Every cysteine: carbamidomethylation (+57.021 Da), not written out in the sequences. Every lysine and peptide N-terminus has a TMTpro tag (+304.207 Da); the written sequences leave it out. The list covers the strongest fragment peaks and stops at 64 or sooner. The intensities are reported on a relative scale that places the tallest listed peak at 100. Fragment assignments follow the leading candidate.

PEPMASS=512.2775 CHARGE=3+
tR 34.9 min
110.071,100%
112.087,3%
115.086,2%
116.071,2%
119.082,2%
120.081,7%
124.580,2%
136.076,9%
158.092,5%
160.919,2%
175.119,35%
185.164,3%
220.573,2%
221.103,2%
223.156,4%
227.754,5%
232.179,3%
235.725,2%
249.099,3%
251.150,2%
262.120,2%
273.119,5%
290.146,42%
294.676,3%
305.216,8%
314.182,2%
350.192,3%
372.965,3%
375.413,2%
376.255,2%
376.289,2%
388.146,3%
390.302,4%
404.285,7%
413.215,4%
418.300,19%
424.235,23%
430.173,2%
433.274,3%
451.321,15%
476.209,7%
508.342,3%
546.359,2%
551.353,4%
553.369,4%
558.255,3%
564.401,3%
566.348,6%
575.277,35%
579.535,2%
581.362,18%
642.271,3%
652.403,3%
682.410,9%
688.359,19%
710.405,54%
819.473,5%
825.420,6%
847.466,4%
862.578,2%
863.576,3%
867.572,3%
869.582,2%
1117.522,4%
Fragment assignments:
110.071 imm. H
112.087 imm. R-17
136.076 imm. Y
158.092 y1-17
175.119 y1
223.156 HI-28 internal
251.150 HI internal
273.119 y2-17
290.146 y2
305.216 cleaved tag
388.146 y3-17
390.302 a1
413.215 y7^2
418.300 b1
424.235 b4^2
430.173 YEH internal
476.209 y4
553.369 a2
558.255 y5-17
575.277 y5
581.362 b2
682.410 a3
688.359 y6
710.405 b3
819.473 a4
825.420 y7
847.466 b4
1117.522 y9
Putative peptide: LYEHIVADDR - 99%
Mods: only the fixed ones; Calculated monoisotopic mass: 1533.8112 Da; Precursor mass error: -0.3 ppm; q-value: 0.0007; Taxon: Homo sapiens

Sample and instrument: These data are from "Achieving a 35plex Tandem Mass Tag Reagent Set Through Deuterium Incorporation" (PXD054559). The sample derives from Homo sapiens. Sample conditions: material: cells. The protein sample was treated with trypsin for digestion. The data were collected using HCD fragmentation.